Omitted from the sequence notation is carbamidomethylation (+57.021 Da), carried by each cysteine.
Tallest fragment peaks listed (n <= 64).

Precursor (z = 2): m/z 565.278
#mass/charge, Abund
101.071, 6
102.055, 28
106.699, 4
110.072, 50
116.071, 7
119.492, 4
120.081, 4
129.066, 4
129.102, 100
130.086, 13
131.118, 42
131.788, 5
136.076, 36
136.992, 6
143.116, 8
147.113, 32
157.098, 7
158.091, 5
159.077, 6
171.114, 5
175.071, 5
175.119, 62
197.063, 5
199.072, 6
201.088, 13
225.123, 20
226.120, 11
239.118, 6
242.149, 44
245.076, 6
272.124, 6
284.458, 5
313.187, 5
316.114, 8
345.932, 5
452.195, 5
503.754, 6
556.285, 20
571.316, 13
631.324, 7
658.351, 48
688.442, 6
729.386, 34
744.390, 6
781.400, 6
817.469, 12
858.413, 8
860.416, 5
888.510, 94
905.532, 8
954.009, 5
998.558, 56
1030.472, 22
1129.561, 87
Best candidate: VGDEASAPVER, confident
Elemental formula: C46H76N14O19 | Calculated mass: 1128.5411 Da | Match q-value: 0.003 | From protein: Flagellar attachment zone protein 1 conserved domain-containing protein (Tb03.27F10.360, Q57WY4) | Protein's organism: Trypanosoma brucei
Annotation: 175.119 -> y1; 571.316 -> y5; 658.351 -> y6; 729.386 -> y7; 1030.472 -> y10; 157.098 -> b2; 272.124 -> b3; 158.091 -> y1-NH3; 129.102 -> a2; 316.114 -> internal-DEA; 102.055 -> imm. E

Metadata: The sample is from Trypanosoma brucei. Sample conditions: material: cells; time: bloodstream form. The peptides come from proteins digested with trypsin. Acquired on Q Exactive. Fragments with a clear isotope pattern were recalculated as singly charged ions.